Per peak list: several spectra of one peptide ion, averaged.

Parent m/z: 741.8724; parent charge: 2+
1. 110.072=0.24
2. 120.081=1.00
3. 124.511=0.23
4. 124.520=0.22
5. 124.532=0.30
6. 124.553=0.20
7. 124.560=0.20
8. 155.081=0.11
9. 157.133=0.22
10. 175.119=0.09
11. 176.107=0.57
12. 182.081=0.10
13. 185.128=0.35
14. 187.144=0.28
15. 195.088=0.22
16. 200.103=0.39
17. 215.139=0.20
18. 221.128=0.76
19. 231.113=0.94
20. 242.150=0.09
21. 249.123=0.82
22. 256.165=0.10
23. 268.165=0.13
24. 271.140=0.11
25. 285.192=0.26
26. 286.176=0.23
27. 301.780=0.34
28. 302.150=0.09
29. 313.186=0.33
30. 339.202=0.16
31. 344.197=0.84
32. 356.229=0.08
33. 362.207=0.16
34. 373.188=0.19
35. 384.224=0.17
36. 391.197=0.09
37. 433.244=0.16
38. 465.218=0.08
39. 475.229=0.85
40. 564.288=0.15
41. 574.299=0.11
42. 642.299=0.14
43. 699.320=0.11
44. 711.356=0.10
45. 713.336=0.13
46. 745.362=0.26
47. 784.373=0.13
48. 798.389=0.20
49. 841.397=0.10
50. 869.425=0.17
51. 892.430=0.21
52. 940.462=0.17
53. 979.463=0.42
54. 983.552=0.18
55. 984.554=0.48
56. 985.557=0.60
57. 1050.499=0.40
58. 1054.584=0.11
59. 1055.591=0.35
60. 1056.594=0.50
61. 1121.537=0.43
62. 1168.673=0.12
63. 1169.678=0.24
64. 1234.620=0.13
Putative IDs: {"FTIAASFGNVHGVY": "very strong"}
Chemical formula: C70H99N17O19
Theoretical neutral mass: 1481.7303 Da
Protein match: Fructose-bisphosphate aldolase class 2 (fbaA, P0AB71)
Ions assigned:
- 120.081: imm. F
- 231.113: b(2)-H2O
- 475.229: y(4)
- 344.197: b(3)-H2O
- 249.123: b(2)
- 221.128: a(2)
- 1121.537: y(11)
- 979.463: y(9)
- 1050.499: y(10)
- 185.128: int. IA
- 187.144: int. TI-CO
- 745.362: y(7)
- 110.072: imm. H
- 286.176: int. TIA
- 157.133: int. IA-CO
- 195.088: int. HG
- 892.430: y(8)
- 215.139: int. TI
- 373.188: y(7)^2
- 362.207: b(3)
- 433.244: b(4)
- 564.288: b(11)-H2O^2
- 1234.620: y(12)
- 268.165: int. TIA-H2O
- 574.299: y(5)
- 271.140: int. GNV
- 256.165: int. IAA
- 182.081: y(1)

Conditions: The sample was prepared from Escherichia coli. Fragmentation was done with HCD.